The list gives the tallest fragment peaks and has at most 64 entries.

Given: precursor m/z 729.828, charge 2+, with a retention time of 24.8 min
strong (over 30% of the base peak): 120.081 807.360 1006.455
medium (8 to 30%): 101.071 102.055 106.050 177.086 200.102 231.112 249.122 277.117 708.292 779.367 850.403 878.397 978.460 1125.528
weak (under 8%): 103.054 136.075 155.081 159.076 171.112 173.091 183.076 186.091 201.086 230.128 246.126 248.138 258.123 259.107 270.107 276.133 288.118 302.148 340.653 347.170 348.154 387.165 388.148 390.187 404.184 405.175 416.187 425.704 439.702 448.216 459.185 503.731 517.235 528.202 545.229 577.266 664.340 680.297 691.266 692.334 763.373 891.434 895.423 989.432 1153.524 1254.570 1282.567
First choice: DSGREYVAQFEAS
Assignment confidence: 99%
Close rivals: none
Modified residues: none; Molecular formula: C62H91N17O24; Explained intensity: 87%; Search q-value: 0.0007; Source protein: Apolipoprotein A-I (APOA1, A0A9L0RR06); Location: 47-59; Organism: Equus caballus; Order not fixed by the main ion series: D1-R4
Marked peaks:
Imm-Q 101.071
Imm-E 102.055
y1 106.050
Imm-F 120.081
Imm-Y 136.075
y2-H2O 159.076
int VA 171.112
int EA-CO 173.091
y2 177.086
int EA-H2O 183.076
int AQ 200.102
int EA 201.086
int QF-CO 248.138
int FE-CO 249.122
int FE-H2O 259.107
int QF 276.133
int FE 277.117
y3-H2O 288.118
int AQF 347.170
int FEA 348.154
int QFE-H2O 387.165
b7^2+ 404.184
int QFE 405.175
b4 416.187
b8^2+ 439.702
b9^2+ 503.731
a5 517.235
b5-NH3 528.202
b5 545.229
b10^2+ 577.266
a6 680.297
b6-NH3 691.266
b6 708.292
a7 779.367
b7 807.360
a8 850.403
b8 878.397
a9 978.460
b9-NH3 989.432
b9 1006.455
a10 1125.528
b10 1153.524
a11 1254.570
b11 1282.567

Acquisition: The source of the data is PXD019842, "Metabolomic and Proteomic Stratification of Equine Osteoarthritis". The sample derives from Equus caballus. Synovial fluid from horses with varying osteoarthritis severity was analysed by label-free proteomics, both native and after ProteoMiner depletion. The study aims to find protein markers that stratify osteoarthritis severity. Experimental condition: material: synovial fluid; extract: ProteoMiner depleted. Protein digestion was performed with trypsin. Mass spectrometer used: Q Exactive.